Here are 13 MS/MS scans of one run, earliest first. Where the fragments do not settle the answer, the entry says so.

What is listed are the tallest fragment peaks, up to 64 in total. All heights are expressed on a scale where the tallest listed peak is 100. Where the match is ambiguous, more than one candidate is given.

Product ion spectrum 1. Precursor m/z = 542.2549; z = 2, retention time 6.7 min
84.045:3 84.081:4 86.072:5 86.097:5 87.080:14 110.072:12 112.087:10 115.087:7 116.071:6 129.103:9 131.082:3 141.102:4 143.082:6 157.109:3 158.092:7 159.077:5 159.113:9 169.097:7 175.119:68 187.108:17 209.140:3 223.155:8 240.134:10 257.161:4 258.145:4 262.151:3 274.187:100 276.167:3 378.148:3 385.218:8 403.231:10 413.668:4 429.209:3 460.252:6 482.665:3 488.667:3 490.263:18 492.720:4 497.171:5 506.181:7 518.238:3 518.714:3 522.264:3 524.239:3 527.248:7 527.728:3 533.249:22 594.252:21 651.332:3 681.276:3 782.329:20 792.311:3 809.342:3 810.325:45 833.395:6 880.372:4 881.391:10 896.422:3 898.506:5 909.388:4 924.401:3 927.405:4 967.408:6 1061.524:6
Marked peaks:
ion	m/z
y1	175.119
y2	274.187
y3	403.231
b6	681.276
b7	810.325
b8	909.388
y1-H2O	157.109
y1-NH3	158.092
y2-NH3	257.161
y3-H2O	385.218
b7-H2O	792.311
a7	782.329
precursor-H2O++	533.249
imm(E-H2O)	84.045
imm(R-NH3)	112.087
Assignment: TSNNYTEVR, probability 65%

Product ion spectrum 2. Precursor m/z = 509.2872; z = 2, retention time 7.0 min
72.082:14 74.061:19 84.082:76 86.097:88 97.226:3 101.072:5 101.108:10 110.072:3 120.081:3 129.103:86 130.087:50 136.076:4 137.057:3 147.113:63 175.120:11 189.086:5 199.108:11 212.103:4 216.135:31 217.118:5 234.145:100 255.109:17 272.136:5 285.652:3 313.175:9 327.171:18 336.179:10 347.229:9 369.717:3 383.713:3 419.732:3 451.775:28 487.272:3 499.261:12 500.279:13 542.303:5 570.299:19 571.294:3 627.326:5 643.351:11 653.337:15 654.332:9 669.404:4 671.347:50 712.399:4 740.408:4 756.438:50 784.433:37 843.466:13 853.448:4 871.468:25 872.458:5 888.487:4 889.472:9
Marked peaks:
ion	m/z
y1	147.113
y2	234.145
y3	347.229
y8++	451.775
b2	272.136
b4	499.261
b5	570.299
b5++	285.652
b6	671.347
b6++	336.179
b7	784.433
b8	871.468
y1-H2O	129.103
y1-NH3	130.087
y2-H2O	216.135
y2-NH3	217.118
b2-NH3	255.109
b6-H2O	653.337
b6-H2O++	327.171
b7-H2O++	383.713
b8-H2O	853.448
a5	542.303
a6	643.351
a7	756.438
a8	843.466
precursor-H2O++	500.279
imm(V)	72.082
imm(T)	74.061
imm(K-NH3)	84.082
imm(L/I)	86.097
imm(Q)	101.072
imm(K)	101.108
Assignment: DRVQATLSK, probability 99%

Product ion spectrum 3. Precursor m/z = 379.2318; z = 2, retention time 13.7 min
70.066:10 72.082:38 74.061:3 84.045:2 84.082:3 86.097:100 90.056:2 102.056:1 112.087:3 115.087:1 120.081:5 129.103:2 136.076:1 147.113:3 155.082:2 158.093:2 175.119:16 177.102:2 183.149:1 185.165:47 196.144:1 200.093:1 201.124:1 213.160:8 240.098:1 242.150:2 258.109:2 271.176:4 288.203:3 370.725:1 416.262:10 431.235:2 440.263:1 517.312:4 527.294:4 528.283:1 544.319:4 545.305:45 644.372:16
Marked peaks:
ion	m/z
y1	175.119
y4	416.262
y5	545.305
y6	644.372
b2	213.160
y1-NH3	158.093
y5-H2O	527.294
y5-NH3	528.283
a2	185.165
int AVA	242.150
imm(V)	72.082
imm(E-H2O)	84.045
imm(L/I)	86.097
imm(E)	102.056
imm(R-NH3)	112.087
Assignment: LVEAVAR, probability 98%

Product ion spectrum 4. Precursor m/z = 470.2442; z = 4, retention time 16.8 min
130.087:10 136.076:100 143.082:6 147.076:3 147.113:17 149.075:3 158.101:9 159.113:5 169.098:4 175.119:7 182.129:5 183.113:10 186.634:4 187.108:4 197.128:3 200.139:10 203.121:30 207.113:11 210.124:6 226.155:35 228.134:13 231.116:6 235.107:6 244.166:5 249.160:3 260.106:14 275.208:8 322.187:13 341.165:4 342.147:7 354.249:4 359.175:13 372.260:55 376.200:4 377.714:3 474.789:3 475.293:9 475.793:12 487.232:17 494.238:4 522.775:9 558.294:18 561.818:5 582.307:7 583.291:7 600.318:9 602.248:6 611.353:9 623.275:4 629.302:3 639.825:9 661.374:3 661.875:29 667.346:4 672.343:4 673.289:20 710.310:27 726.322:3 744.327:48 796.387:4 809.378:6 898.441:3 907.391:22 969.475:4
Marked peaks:
ion	m/z
y1	147.113
y2	275.208
y3	372.260
y3++	186.634
y9++	522.775
y10++	558.294
y11++	639.825
b2	228.134
b3	359.175
b4	487.232
b5	600.318
y1-NH3	130.087
y3-H2O	354.249
b2-H2O	210.124
b3-H2O	341.165
b3-NH3	342.147
b5-H2O	582.307
b5-NH3	583.291
a2	200.139
int AA	143.082
int VM-CO	203.121
int YA-CO	207.113
int PK	226.155
int VM	231.116
int YA	235.107
int MQ	260.106
imm(Y)	136.076
Assignment: QVMQIYAATNRDDPKK, probability 99%

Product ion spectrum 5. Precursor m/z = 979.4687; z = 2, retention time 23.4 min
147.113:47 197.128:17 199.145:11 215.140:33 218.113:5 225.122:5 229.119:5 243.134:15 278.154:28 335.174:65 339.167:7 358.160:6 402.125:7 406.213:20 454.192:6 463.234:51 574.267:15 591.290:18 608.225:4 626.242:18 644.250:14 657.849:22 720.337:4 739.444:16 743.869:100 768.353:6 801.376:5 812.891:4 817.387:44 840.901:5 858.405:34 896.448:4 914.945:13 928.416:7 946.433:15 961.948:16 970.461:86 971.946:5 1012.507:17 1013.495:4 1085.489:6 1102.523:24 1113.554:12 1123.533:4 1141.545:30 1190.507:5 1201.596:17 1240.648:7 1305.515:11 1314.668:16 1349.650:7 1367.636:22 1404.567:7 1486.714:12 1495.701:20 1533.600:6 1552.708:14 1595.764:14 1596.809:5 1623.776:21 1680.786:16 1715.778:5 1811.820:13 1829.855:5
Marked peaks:
ion	m/z
y1	147.113
y2	278.154
y3	335.174
y4	406.213
y5	463.234
y6	591.290
y7	720.337
y8	817.387
y9	946.433
y10	1102.523
y11	1201.596
y12	1314.668
y12++	657.849
y14	1486.714
y14++	743.869
y15++	801.376
y16	1715.778
y16++	858.405
y17++	914.945
b2	243.134
b6	644.250
b9	1012.507
b10	1141.545
b12	1367.636
b13	1495.701
b14	1552.708
b15	1623.776
b16	1680.786
b16++	840.901
b17	1811.820
y6-NH3	574.267
y9-H2O	928.416
y10-NH3	1085.489
b2-H2O	225.122
b3-H2O	339.167
b4-H2O	454.192
b6-H2O	626.242
b10-H2O	1123.533
b12-H2O	1349.650
b14-NH3++	768.353
a2	215.140
a10	1113.554
a15	1595.764
precursor-H2O++	970.461
int DI	229.119
int NDGD	402.125
Assignment: ELNDGDIVREPEQGAGMK, probability 99%

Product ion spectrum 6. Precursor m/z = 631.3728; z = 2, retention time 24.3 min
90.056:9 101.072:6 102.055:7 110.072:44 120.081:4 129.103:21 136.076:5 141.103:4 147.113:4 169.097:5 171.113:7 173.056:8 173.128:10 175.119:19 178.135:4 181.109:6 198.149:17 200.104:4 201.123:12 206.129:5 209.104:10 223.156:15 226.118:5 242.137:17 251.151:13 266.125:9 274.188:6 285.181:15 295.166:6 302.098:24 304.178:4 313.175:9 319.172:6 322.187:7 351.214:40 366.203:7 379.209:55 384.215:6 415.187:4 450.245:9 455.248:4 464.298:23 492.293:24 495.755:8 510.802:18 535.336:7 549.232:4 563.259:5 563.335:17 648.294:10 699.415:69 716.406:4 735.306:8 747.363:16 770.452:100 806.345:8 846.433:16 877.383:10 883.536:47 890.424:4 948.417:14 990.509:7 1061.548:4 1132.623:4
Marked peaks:
ion	m/z
y1	175.119
y7	699.415
y8	770.452
y9	883.536
y10++	510.802
b2	171.113
b4	379.209
b5	492.293
b6	563.335
a4	351.214
a5	464.298
a6	535.336
int AP-CO	141.103
int AP	169.097
int AH-CO	181.109
int AH	209.104
int HI-CO	223.156
int HI	251.151
int GAH	266.125
int AHI	322.187
imm(H)	110.072
Assignment: LGAHIAPALAATR, probability 99%

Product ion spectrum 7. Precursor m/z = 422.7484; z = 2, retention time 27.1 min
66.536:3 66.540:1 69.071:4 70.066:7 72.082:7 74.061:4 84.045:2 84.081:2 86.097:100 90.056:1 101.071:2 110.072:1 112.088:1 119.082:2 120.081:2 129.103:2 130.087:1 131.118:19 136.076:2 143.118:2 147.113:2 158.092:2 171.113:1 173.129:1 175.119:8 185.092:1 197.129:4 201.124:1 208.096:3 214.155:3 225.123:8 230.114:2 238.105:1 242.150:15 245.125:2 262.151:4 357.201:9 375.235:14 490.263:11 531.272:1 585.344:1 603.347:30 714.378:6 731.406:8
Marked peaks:
ion	m/z
y1	175.119
y2	262.151
y3	375.235
y4	490.263
y5	603.347
y6	731.406
b2	242.150
y1-NH3	158.092
y2-NH3	245.125
y6-NH3	714.378
y6-H2O++	357.201
b2-NH3	225.123
a2	214.155
int LS-CO	173.129
int LS	201.124
imm(Q-NH3)	84.045
imm(L/I)	86.097
imm(Q)	101.071
imm(R-NH3)	112.088
Assignment: IQIDLSR, probability 70% or LQLDLSR, probability 30%

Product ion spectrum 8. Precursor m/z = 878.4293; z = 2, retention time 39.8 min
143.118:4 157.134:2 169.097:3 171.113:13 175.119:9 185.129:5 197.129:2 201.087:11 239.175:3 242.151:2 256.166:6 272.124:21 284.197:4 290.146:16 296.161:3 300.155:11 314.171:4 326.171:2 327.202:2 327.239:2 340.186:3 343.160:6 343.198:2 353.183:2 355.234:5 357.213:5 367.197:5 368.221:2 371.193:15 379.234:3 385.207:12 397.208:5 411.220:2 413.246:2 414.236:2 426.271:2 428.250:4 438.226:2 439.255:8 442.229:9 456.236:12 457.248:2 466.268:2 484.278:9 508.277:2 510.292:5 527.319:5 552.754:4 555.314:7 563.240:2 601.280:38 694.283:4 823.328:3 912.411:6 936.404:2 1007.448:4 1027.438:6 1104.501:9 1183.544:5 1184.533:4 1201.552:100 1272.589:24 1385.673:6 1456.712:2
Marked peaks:
ion	m/z
y1	175.119
y2	290.146
y5	563.240
y6	694.283
y7	823.328
y8	936.404
y9	1007.448
y10	1104.501
y10++	552.754
y11	1201.552
y11++	601.280
y12	1272.589
y13	1385.673
y14	1456.712
b2	171.113
b3	300.155
b4	371.193
b5	484.278
b6	555.314
y11-H2O	1183.544
y11-NH3	1184.533
b4-H2O	353.183
b5-H2O	466.268
a2	143.118
a4	343.198
a6	527.319
int AL-CO	157.134
int AP	169.097
int AL	185.129
int AE	201.087
int ALA	256.166
int AEA	272.124
int EAL-H2O	296.161
int EAL	314.171
int LAPP	379.234
int AEAL	385.207
int PPAIE	508.277
Assignment: VAEALAPPAIEMSADDR, probability 99%

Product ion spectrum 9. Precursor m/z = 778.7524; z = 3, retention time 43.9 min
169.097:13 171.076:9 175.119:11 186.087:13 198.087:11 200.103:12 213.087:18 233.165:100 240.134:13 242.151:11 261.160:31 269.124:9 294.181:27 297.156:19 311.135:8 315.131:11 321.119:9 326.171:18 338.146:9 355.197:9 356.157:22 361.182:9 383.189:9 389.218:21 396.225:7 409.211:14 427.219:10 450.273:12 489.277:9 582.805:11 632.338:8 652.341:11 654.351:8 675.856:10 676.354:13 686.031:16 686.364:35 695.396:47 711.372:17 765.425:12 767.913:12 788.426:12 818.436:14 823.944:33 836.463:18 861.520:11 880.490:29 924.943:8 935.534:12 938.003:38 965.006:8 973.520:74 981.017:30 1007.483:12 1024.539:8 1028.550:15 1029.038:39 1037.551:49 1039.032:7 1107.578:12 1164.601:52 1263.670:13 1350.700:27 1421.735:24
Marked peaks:
ion	m/z
y2	294.181
y4	450.273
y8	861.520
y12++	695.396
y14++	788.426
y15++	823.944
y16++	880.490
y17++	938.003
y18++	973.520
y19++	1037.551
b2	261.160
b3	389.218
y18-NH3++	965.006
y19-H2O++	1028.550
y19-NH3++	1029.038
a2	233.165
int QA	200.103
int LQ	242.151
int QAD	315.131
Assignment: FLQADIAADKREDLGLQGVFK, probability 99%
Likely also present: AGGTSPDLTLASVGGDVALYKGER (3+, m/z 778.73): y1 175.119, b3 186.087, y3 361.182, y4 489.277, y5 652.341, y6 765.425, y7 836.463, y8 935.534, y10 1107.578, y11 1164.601, y12 1263.670, y13 1350.700, y14 1421.735

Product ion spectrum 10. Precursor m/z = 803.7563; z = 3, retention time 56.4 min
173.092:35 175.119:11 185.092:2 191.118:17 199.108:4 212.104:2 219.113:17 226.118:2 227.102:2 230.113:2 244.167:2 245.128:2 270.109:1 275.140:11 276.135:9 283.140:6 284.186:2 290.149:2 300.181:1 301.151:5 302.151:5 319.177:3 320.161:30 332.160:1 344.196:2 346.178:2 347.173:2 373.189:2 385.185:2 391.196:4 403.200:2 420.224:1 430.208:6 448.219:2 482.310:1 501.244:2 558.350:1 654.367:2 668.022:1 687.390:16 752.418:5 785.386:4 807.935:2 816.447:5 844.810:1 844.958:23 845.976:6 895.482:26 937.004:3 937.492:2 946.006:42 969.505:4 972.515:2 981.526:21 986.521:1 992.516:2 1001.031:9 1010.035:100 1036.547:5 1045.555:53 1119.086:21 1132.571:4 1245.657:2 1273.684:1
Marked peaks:
ion	m/z
y1	175.119
y4	558.350
y5	687.390
y5++	344.196
y12++	752.418
y13++	816.447
y14++	844.958
y15++	895.482
y16++	946.006
y17++	981.526
y18++	1010.035
y19++	1045.555
y20++	1119.086
b2	173.092
b3	320.161
b4	391.196
b5	448.219
y6-NH3	785.386
y8-NH3	969.505
y9-NH3	1132.571
y10-NH3	1245.657
y13-NH3++	807.935
y16-H2O++	937.004
y16-NH3++	937.492
y17-H2O++	972.515
y18-H2O++	1001.031
y19-H2O++	1036.547
b3-H2O	302.151
b4-H2O	373.189
b5-H2O	430.208
b6-H2O	501.244
a5	420.224
int AF-CO	191.118
int GAT-H2O	212.104
int AF	219.113
int GAT	230.113
int FAG	276.135
int AFA	290.149
int AGAT	301.151
int AFAG	347.173
Assignment: TAFAGATTGQQLLYALDEQVRR, probability 99%

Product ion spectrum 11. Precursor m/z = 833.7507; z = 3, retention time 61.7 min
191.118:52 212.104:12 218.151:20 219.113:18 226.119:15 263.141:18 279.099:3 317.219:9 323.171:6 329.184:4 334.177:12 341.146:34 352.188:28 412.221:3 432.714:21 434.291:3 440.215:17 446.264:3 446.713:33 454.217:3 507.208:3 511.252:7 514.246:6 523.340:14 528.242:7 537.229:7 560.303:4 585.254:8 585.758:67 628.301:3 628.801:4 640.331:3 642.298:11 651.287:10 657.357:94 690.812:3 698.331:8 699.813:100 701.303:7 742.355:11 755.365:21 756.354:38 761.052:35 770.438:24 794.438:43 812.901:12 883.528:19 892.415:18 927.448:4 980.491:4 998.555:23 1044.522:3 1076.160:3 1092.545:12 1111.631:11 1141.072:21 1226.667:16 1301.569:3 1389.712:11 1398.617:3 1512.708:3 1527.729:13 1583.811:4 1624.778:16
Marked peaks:
ion	m/z
y2	218.151
y3	317.219
y4	446.264
y5	560.303
y6	657.357
y6++	329.184
y7	770.438
y8	883.528
y9	998.555
y10	1111.631
y11	1226.667
y12	1389.712
y14	1583.811
y19++	1092.545
y20++	1141.072
y20+++	761.052
b2	219.113
y6-NH3	640.331
b11-H2O++	628.301
b13-H2O++	742.355
a2	191.118
int PPQ	323.171
int PNE	341.146
int PNEV	440.215
int YDLD	507.208
int PNEVA	511.252
int PPQMM	585.254
b11-H2O++ iso1	628.801
Assignment: AFPPQMMLGHYDLDLLPNEVAK, probability 99%

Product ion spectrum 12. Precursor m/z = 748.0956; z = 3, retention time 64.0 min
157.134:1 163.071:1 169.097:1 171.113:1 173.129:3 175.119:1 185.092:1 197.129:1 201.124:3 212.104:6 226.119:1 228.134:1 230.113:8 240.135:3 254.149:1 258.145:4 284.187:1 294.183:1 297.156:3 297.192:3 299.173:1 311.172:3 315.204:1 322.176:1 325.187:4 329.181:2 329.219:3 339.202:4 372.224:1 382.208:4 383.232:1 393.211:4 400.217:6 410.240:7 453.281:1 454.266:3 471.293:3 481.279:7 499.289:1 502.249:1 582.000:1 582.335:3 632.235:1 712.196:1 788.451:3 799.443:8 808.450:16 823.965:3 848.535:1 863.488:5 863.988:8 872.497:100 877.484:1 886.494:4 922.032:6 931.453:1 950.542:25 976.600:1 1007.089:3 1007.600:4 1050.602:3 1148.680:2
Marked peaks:
ion	m/z
y15++	788.451
y16++	823.965
y17++	872.497
y18++	922.032
y19++	950.542
y20++	1007.089
y21++	1050.602
b3	230.113
b5	400.217
b6	499.289
y17-H2O++	863.488
y17-NH3++	863.988
b3-H2O	212.104
b4-H2O	325.187
b5-H2O	382.208
b6-H2O	481.279
a5	372.224
a6	471.293
int PA	169.097
int LG	171.113
int SL-CO	173.129
int VP	197.129
int SL	201.124
int PAA	240.135
int GVP	254.149
int SLG	258.145
int ASLG	329.181
int VPAA	339.202
Assignment: AASLGVPAASLGATLRAFLGRDK, probability 90%

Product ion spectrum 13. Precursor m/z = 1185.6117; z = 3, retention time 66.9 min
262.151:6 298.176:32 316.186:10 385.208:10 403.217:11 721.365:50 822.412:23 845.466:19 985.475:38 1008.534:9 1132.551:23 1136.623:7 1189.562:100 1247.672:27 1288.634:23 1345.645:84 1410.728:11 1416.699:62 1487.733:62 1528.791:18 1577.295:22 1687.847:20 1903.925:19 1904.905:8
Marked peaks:
ion	m/z
y2	262.151
y7	721.365
y8	822.412
y9	985.475
y10	1132.551
y11	1189.562
y12	1288.634
y13	1345.645
y14	1416.699
y15	1487.733
y17	1687.847
y19	1903.925
b3	316.186
b4	403.217
b12	1247.672
b13	1410.728
b3-H2O	298.176
b4-H2O	385.208
Assignment: TTLSPPPHVFAVYKITDSLAAGVGFYTPFGASSR, probability 45% or TTLSPPPHVFAVYKLTDSLAAGVGFYTPFGASSR, probability 45%

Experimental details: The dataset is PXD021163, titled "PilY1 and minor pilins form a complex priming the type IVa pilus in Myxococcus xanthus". The sample derives from Myxococcus xanthus DK 1622. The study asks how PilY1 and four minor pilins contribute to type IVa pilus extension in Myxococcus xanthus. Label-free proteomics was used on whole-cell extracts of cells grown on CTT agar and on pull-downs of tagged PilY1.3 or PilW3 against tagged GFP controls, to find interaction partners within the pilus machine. Sample conditions: strain: DK1622 derivative. Proteins were subjected to digestion with trypsin. Which instrument? Q Exactive.